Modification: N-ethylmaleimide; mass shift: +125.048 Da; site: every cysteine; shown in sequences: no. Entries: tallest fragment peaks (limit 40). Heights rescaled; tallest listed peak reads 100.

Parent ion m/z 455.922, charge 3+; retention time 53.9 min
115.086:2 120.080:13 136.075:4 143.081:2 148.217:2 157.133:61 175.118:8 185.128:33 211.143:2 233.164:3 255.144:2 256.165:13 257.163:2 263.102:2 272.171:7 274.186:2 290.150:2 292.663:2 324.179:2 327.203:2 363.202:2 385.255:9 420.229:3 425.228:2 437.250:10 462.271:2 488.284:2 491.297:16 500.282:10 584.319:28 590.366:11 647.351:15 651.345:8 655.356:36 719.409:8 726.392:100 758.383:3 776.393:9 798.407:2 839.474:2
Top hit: KPPPAVEFDLPR
How sure: almost certain
Molecular formula: C64H100N16O17 | Cleavages seen: 7 of 11 | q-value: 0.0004
Identified fragments: 120.080 F immonium, 175.118 y1, 255.144 y2-NH3, 272.171 y2, 324.179 y5++, 363.202 int(PPPA), 385.255 y3, 425.228 b8-NH3++, 462.271 int(PPPAV), 491.297 b5, 500.282 y4, 590.366 b6, 647.351 y5, 719.409 b7, 758.383 y6-H2O, 776.393 y6

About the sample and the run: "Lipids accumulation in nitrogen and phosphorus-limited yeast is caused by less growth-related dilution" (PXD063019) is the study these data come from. Species listed for the study: Yarrowia lipolytica and Rhodotorula toruloides. Sample details: strain: IFO0880; material: cells; method: label-free data-dependent acquisition, Orbitrap Fusion Lumos. The proteins were cleaved with trypsin. Fragmented using HCD.